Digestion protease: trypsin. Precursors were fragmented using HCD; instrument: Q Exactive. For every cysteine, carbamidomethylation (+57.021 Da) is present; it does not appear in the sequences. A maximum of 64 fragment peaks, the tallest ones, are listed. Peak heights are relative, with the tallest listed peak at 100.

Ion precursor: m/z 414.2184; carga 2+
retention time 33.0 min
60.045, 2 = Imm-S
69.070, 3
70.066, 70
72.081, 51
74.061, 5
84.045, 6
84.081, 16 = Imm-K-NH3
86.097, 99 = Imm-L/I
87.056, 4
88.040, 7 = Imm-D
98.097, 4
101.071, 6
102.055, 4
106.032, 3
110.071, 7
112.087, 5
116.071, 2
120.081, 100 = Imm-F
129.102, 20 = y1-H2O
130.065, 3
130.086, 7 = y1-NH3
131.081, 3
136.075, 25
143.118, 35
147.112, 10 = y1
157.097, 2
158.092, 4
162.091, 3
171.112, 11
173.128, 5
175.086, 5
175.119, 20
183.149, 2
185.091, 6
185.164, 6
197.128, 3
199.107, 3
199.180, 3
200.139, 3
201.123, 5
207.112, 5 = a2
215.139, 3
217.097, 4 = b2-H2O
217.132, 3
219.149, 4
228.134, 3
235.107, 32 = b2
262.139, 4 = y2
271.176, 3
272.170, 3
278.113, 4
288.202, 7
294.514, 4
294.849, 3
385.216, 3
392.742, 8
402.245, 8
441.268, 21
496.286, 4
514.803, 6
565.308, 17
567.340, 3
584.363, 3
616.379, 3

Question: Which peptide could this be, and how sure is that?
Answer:
* FSAFLDK: 90%

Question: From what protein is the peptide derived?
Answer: Isoform 2 of UDP-N-acetylglucosamine transferase subunit ALG13 (ALG13, Q9NP73-2), residues 153 to 159.

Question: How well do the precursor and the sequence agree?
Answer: Calc. m/z 414.2185, error -0.3 ppm.

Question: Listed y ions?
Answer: y1 and y2.